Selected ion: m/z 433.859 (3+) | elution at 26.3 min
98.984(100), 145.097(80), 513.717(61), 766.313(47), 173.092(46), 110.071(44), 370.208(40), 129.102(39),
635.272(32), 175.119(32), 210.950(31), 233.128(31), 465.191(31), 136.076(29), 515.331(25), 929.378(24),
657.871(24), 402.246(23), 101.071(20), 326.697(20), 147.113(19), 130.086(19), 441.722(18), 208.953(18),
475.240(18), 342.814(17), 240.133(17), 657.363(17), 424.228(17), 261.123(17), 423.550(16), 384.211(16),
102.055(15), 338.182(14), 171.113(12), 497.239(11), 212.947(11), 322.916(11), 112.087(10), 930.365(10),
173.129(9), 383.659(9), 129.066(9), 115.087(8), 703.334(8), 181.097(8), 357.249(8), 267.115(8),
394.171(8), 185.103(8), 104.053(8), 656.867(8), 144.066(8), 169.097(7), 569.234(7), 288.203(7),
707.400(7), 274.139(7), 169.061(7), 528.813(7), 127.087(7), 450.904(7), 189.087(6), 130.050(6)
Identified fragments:
175.119,y(1)
338.182,y(2)
475.240,y(3)
635.272,y(4)
766.313,y(5)
383.659,y(5)++
929.378,y(6)
465.191,y(6)++
513.717,y(7)++
342.814,y(7)+++
173.092,b(2)
274.139,b(3)
145.097,a(2)
104.053,imm(M)
110.071,imm(H)
112.087,imm(R-NH3)
136.076,imm(Y)
Peptide call: TATPYMC(cam)HYR
How sure: 0.99
Close rivals: none close
PTMs: carbamidomethylation on C7; Chemical formula: C56H82N16O16S2; Explained intensity: 40%; Species: Homo sapiens; Stretches of unproven order: T1-A2

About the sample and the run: The sample analysed here came from Homo sapiens. Proteolysis was carried out with trypsin. These are HCD spectra.